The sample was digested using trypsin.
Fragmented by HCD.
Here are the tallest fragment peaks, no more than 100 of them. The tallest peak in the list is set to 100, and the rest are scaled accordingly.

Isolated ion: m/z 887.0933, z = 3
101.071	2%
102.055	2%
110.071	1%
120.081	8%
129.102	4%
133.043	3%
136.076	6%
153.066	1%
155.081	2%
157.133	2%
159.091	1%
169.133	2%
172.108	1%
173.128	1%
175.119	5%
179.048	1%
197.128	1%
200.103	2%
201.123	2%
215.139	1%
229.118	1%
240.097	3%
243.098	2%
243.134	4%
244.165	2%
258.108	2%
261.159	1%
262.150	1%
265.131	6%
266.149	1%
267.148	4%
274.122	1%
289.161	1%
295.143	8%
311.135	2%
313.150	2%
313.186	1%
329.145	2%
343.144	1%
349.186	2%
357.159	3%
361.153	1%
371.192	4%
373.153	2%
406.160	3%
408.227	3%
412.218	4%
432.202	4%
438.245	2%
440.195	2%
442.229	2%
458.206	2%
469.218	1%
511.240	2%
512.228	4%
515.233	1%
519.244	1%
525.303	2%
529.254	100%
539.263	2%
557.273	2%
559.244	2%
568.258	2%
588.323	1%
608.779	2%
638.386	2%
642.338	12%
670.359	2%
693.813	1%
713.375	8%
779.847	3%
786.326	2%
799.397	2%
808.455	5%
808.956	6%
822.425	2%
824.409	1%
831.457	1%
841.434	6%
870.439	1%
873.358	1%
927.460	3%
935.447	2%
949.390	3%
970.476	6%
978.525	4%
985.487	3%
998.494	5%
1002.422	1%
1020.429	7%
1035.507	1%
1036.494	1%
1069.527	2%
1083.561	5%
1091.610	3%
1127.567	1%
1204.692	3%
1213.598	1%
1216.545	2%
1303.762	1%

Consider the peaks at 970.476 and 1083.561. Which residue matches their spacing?
The residue mass of leucine or isoleucine (L/I) is 113.084, which matches the gap of 113.085.

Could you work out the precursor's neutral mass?
2658.258 Da, found by subtracting 1.00728 from the m/z and multiplying the difference by 3.

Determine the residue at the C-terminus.
Arginine [R].

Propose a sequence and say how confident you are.
FFLC[Carbamidomethyl]SMYAPVC[Carbamidomethyl]TVLEQAIPPC[Carbamidomethyl]R
Match confidence: highly likely
Next best: FFLC[Carbamidomethyl]SMYAPVC[Carbamidomethyl]TVLEQALPPC[Carbamidomethyl]R (less likely)
The sequence fits with Ile and with Leu.

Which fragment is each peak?
101.07 Q immonium | 102.06 E immonium | 120.08 F immonium | 133.04 C(cam) immonium | 136.08 Y immonium | 169.13 internal PV-28 | 172.11 internal QA-28 | 173.13 internal TV-28 | 175.12 y1 | 197.13 internal PV | 200.10 internal QA | 201.12 internal TV | 215.14 internal LE-28 | 240.10 internal EQ-18 | 243.13 internal LE | 258.11 internal EQ | 261.16 internal FL | 265.13 y4^2+ | 267.15 a2 | 274.12 internal LC[Carbamidomethyl] | 295.14 b2 | 311.14 internal EQA-18 | 313.19 internal QAI | 329.15 internal EQA | 343.14 internal LC[Carbamidomethyl]S-18 | 357.16 internal PVC[Carbamidomethyl] | 361.15 internal LC[Carbamidomethyl]S | 371.19 internal LEQ | 408.23 b3 | 432.20 y3 | 442.23 internal LEQA | 458.21 internal PVC[Carbamidomethyl]T | 511.24 y4-18 | 512.23 y4-17 | 529.25 y4 | 557.27 internal PVC[Carbamidomethyl]TV | 568.26 b4 | 642.34 y5 | 670.36 internal PVC[Carbamidomethyl]TVL | 713.38 y6 | 786.33 b6 | 824.41 y7-17 | 841.43 y7 | 949.39 b7 | 970.48 y8 | 1002.42 b8-18 | 1020.43 b8 | 1083.56 y9 | 1216.55 b10

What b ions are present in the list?
b2, b3, b4, b6, b7, b8 and b10.

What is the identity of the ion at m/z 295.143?
The peak at m/z 295.143 is the ion b2, which here means the first 2 residues (FF), charge 1+.

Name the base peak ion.
The peak at m/z 529.254 belongs to y4, i.e. the last 4 residues (PPCR), charge 1+.